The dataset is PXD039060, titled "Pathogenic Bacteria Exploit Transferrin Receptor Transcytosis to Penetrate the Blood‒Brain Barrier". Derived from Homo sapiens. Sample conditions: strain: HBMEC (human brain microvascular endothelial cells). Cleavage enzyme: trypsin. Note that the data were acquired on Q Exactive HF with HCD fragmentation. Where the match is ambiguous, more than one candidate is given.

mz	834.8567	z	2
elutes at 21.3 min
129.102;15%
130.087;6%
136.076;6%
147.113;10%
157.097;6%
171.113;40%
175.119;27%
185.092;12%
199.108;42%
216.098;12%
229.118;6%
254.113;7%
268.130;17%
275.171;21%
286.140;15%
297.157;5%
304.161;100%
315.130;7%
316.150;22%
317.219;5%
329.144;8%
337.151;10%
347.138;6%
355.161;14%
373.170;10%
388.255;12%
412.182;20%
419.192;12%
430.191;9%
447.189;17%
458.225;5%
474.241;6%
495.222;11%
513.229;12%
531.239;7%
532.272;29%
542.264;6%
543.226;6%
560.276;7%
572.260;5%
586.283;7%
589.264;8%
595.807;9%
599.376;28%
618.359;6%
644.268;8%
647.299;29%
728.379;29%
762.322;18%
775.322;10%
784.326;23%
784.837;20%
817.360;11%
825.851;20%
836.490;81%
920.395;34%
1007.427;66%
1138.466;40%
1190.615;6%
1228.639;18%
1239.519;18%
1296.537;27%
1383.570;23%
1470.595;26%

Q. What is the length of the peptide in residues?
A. Its length is 16 residues.

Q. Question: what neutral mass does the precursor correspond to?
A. Neutral mass: 1667.699 Da; formula: (m/z − 1.00728) × 2.

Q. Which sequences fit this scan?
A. TPSSGTMSSADDLDER
Probability: 99%

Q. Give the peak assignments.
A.
int(PS-CO): 157.097
a2: 171.113
y1: 175.119
int(PS): 185.092
b2: 199.108
int(DL): 229.118
b3-H2O: 268.130
b3: 286.140
y2: 304.161
int(PSSG): 329.144
b4-H2O: 355.161
b4: 373.170
b5-H2O: 412.182
y3: 419.192
b5: 430.191
b6-H2O: 513.229
b6: 531.239
y4: 532.272
b7-H2O: 644.268
y5: 647.299
y6: 762.322
y15-H2O^2: 775.322
y15^2: 784.326
parent-H2O^2: 825.851
y8: 920.395
y9: 1007.427
y10: 1138.466
y11: 1239.519
y12: 1296.537
y13: 1383.570
y14: 1470.595

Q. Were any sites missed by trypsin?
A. The peptide contains none.

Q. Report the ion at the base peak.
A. mz=304.161; ion=y2; description=the last 2 residues (ER), charge 1+

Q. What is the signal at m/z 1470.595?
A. Peak m/z 1470.595 -> y14: the last 14 residues (SSGTMSSADDLDER), charge 1+.